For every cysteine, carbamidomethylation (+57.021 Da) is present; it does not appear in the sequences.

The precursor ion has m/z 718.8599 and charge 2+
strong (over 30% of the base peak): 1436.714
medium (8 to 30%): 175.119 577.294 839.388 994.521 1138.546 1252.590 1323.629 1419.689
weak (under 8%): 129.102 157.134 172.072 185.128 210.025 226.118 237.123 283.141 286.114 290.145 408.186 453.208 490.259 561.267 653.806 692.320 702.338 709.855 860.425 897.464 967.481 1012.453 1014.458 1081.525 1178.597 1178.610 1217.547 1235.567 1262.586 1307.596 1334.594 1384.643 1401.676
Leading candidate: LANGNKFDSSLDR, probability 0.99
Modified residues: none
Elemental formula: C60H97N19O22
Precursor mass error: -0.2 ppm
Backbone bonds with an ion: 11 of 12
Source protein: peptidylprolyl isomerase (NEMVEDRAFT_v1g236459, A7RLX5)
Location: 56-68
Measured neutral mass: 1435.705 Da
Order not shown by the fragments: S10-L11
Fragment annotation: 157.13 a2 | 172.07 NG internal | 175.12 y1 | 185.13 b2 | 286.11 NGN internal | 290.15 y2 | 453.21 b5-NH3 | 490.26 y4 | 561.27 y10-NH3²⁺ | 577.29 y5 | 653.81 y12-NH3²⁺ | 692.32 y6 | 709.86 precursor-H2O²⁺ | 839.39 y7 | 860.43 b8 | 967.48 y8 | 1081.53 y9 | 1138.55 y10 | 1235.57 y11-NH3 | 1252.59 y11 | 1323.63 y12 | 1436.71 precursor

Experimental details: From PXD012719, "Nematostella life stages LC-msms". The analysed material came from Nematostella vectensis. Enzyme: trypsin. The peptides were measured on Q Exactive. Peaks come from MaxQuant's processed lists, in which most multiply charged fragments are given as 1+.